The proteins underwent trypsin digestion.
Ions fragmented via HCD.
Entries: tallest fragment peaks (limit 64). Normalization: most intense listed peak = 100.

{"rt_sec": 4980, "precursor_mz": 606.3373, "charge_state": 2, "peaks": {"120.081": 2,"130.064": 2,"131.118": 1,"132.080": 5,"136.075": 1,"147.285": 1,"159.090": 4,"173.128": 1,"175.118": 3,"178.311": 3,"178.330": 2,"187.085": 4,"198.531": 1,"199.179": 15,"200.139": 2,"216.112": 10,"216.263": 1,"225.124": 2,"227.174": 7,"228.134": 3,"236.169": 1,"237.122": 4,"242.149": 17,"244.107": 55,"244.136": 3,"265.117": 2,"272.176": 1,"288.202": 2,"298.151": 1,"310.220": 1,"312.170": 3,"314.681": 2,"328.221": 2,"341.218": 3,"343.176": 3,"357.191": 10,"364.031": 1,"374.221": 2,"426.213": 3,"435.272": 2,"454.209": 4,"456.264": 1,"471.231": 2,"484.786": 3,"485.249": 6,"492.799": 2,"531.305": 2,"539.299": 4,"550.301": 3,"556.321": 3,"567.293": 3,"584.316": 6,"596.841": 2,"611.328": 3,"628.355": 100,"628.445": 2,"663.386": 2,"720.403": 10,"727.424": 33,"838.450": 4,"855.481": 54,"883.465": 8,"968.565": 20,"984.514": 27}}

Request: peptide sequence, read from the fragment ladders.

A precursor at m/z 606.3373 with charge 2+ means a neutral mass of 1210.660 Da.

y series (read from the C-terminus; start 19.018, water plus a proton):
y1 175.118: +156.100 = R
y2 288.202: +113.084 = L/I
y4 531.305: +243.103 = a gap (could be D + K, or D + Q, or E + N, or G + W, in either order)
y5 628.355: +97.050 = P
y6 727.424: +99.069 = V
y7 855.481: +128.057 = Q
y8 968.565: +113.084 = L/I
Last y -> MH+ (whole peptide): 243.10 = a gap (could be D + K, or D + Q, or E + N, or G + W, in either order)

Starting from a proton (1.007), the b series reads from the N-terminus:
b2 244.107: +243.100 = a gap (could be D + Q, or E + N, or G + W, in either order)
b3 357.191: +113.084 = L/I
b4 485.249: +128.058 = Q
b5 584.316: +99.067 = V

Result: [243.100 Da]LQVP[243.103 Da]LR, incomplete where a mass is shown. Read L as L or I.

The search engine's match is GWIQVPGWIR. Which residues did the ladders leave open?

243.100 Da is GW, whose residues add up to 243.101.
243.103 Da is GW, whose residues add up to 243.101.
Calculated mass 1210.661 Da; observed 1210.660 Da.

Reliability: firm
Fragment annotation:
159.090,Imm-W
175.118,y1
200.139,internal QV-CO
216.112,a2
228.134,internal QV
242.149,internal IQ
244.107,b2
288.202,y2
314.681,y5 2+
341.218,internal IQV
357.191,b3
484.786,y8 2+
485.249,b4
531.305,y4
556.321,a5
567.293,b5-NH3
584.316,b5
611.328,y5-NH3
628.355,y5
727.424,y6
838.450,y7-NH3
855.481,y7
968.565,y8